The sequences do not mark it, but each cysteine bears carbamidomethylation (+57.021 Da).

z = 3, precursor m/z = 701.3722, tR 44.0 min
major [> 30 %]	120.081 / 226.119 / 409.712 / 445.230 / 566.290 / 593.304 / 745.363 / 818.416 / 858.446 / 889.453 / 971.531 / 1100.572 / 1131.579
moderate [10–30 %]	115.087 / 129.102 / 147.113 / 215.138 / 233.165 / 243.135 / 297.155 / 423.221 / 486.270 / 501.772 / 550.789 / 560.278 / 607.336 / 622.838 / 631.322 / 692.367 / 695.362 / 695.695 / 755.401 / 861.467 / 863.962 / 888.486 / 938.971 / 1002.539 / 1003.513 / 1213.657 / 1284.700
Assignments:
147.11,y1
423.22,y3
560.28,y4
631.32,y5
745.36,y6
858.45,y7
971.53,y8
486.27,y8^2+
1100.57,y9
550.79,y9^2+
1213.66,y10
607.34,y10^2+
1284.70,y11
755.40,y13^2+
593.30,b5
297.16,b5^2+
818.42,b7
409.71,b7^2+
889.45,b8
445.23,b8^2+
1002.54,b9
501.77,b9^2+
1131.58,b10
566.29,b10^2+
622.84,b11^2+
129.10,y1-H2O
695.70,parent-NH3^3+
215.14,int. LE-CO
226.12,int. PQ
243.14,int. LE
120.08,immonium F
What it could be:
#1 RTSFTPQALEILNAHFEK (prob. 99%)
Modifications: none | Matched intensity: 89% | Bonds covered: 11 of 17 | Neutral mass: 2101.095 Da | Residues the ladder does not order: R1-T5, P6-Q7, F16-E17

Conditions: Experimental condition: run type: standard. Fragmentation | HCD. Material: synthetic peptides.